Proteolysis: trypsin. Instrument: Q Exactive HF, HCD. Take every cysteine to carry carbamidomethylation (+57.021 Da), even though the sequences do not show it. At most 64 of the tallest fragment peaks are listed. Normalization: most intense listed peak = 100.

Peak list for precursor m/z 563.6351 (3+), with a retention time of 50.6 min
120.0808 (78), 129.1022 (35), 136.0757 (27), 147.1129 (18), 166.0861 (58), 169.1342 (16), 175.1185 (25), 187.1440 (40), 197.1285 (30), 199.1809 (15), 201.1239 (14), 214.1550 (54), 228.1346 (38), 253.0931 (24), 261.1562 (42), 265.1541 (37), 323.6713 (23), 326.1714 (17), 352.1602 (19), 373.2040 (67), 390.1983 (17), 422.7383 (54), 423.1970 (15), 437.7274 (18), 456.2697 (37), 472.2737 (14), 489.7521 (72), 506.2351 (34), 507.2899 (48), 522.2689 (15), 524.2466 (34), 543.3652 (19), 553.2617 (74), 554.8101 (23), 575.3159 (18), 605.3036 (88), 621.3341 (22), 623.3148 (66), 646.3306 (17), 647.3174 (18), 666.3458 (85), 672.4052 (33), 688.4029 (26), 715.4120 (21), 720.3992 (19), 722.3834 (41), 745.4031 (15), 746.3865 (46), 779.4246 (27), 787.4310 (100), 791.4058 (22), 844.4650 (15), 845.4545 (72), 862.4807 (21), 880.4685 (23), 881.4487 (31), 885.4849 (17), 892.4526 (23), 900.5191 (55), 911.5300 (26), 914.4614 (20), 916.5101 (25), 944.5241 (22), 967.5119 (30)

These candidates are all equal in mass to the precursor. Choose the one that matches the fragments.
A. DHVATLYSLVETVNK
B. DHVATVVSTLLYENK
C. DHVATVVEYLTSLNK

Answer: B
Tally of matched b and y ions: 7 for A, 14 for B and 10 for C.

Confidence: secure, 99%
Peak annotations: y14²⁺ at 787.4310; b6-H2O at 605.3036; y5 at 666.3458; y4 at 553.2617; b6 at 623.3148; y2 at 261.1562; b7 at 722.3834; y1-H2O at 129.1022; b5 at 524.2466; b5-H2O at 506.2351; y8 at 967.5119; y6 at 779.4246; imm. Y at 136.0757; b2 at 253.0931; b9-H2O at 892.4526; b8-H2O at 791.4058; b3 at 352.1602; y1 at 147.1129; y3 at 390.1983; b4 at 423.1970
Likely co-fragmented peptide: GGIIDEAALLR [z=2] - y1 at 175.1185; b3 at 228.1346; y5 at 543.3652; y6 at 672.4052; y8 at 900.5191